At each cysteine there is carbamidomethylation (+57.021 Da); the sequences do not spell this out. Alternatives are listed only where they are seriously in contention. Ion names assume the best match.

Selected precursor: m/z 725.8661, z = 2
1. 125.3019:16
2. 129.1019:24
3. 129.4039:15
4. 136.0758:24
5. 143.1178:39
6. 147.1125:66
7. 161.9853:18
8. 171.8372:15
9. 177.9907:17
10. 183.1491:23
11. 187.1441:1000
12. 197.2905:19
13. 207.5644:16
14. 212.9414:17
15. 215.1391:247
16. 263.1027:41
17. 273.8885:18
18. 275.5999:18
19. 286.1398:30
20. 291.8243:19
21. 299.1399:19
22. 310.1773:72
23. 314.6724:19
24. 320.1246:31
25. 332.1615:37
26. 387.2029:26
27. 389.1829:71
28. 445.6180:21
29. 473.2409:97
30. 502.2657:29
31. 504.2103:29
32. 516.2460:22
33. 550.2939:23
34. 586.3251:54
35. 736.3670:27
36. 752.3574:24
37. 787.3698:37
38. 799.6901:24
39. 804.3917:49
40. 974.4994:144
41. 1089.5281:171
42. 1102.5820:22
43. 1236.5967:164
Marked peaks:
mz,ion
147.1125,y1
310.1773,y2
473.2409,y3
586.3251,y4
804.3917,y5
974.4994,y7
1089.5281,y8
1236.5967,y9
215.1391,b2
129.1019,y1-H2O
787.3698,y5-NH3
516.2460,b5-H2O
187.1441,a2
263.1027,FD internal
286.1398,DGL internal
320.1246,FDG internal
332.1615,LW(+31.99) internal
389.1829,GLW(+31.99) internal
502.2657,GLW(+31.99)L internal
504.2103,DGLW(+31.99) internal
136.0758,immonium Y
Candidates:
1) TLFDGLW(+31.99)LYYK, 0.90
Modifications: dioxidation on W7
Cleavages seen: 8 of 10
From protein: cellulase (Fjoh_1022, A5FL64)
Taxon: Flavobacterium johnsoniae
Observed mass: 1449.718 Da
Residues the ladder does not order: T1-L2, G5-L6

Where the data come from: The sample was sourced from Flavobacterium johnsoniae UW101. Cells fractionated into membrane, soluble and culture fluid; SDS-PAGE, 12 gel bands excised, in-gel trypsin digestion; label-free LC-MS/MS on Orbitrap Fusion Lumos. The sample: strain: UW101; extract: SDS-PAGE gel bands, trypsin digest. The proteins had been digested by trypsin. The data come from Orbitrap Fusion Lumos.